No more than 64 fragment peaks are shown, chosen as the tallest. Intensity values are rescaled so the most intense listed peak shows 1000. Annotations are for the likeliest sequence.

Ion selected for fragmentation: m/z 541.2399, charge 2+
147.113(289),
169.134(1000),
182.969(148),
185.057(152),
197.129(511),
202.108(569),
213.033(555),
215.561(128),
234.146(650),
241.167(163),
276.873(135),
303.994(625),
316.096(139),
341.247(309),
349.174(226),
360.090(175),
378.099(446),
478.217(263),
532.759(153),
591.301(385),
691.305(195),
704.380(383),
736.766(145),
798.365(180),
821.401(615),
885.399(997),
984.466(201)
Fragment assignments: 147.11 y1; 234.15 y2; 349.17 y3; 478.22 y4; 591.30 y5; 704.38 y6; 378.10 b3; 360.09 b3-H2O
Top candidate: DDM[Oxidation]LLEDSK (0.99)
Molecular formula: C43H72N10O20S
Monoisotopic mass: 1080.4645 Da
Mass error: +0.7 ppm
Matched intensity: 29%
Bonds covered: 6 of 8
Protein match: Elongin-B (elob, F1QF30)
Order not shown by the fragments: D1-M3

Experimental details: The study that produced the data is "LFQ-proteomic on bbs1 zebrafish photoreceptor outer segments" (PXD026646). The sample comes from Danio rerio. The protein sample was treated with trypsin for digestion. Setup: Q Exactive HF, HCD.